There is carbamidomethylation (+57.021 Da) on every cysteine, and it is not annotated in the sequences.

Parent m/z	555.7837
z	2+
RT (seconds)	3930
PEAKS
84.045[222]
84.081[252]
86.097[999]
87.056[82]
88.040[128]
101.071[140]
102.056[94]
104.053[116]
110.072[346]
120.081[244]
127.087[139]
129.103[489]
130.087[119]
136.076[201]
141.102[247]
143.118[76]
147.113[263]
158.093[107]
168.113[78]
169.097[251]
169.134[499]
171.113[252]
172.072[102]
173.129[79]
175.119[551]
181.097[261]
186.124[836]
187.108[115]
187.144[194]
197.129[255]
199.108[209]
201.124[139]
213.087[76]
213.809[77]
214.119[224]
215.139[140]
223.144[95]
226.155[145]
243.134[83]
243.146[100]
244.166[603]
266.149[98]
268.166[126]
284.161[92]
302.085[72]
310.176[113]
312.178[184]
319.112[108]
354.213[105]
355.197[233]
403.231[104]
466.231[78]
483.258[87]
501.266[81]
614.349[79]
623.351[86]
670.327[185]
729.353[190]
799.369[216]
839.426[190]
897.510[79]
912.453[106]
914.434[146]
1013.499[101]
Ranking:
1. PTIESAAEHR, 0.90
Share of listed intensity explained: 27% | Bonds covered: 4 of 9 | Protein: Arginine--tRNA ligase (argS, Q932F6) | Protein's organism: Staphylococcus aureus | Residues the ladder does not order: I3-E8
Assignments: 86.097 [imm L/I], 175.119 [y1], 110.072 [imm H], 181.097 [b2-H2O], 171.113 [a2], 84.045 [imm E-H2O], 199.108 [b2], 312.178 [y2], 158.093 [y1-NH3], 912.453 [y8], 1013.499 [y9], 102.056 [imm E]

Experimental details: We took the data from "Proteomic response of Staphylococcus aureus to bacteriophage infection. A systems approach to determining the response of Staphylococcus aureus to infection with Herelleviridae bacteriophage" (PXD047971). The sample was prepared from Staphylococcus aureus. The study asks how a phage-resistant clinical Staphylococcus aureus strain of sequence type 239 responds to infection with a Herelleviridae phage. Exponential cultures were either infected with phage vB_SauM-515A1 at MOI 10 or left uninfected for 30 min, in three biological replicates, and analysed by proteomics alongside transcriptomics. Cells were lysed with lysostaphin and deoxycholate, reduced with TCEP, alkylated with chloroacetamide, precipitated with chloroform-methanol, digested with trypsin and desalted on C18. Analysis was by nanoLC reversed-phase C18 on a Q Exactive HF-X with nano-ESI. Sample details: strain: SA191REV (sequence type 239); material: cells; medium: LB. The protein sample was treated with trypsin for digestion.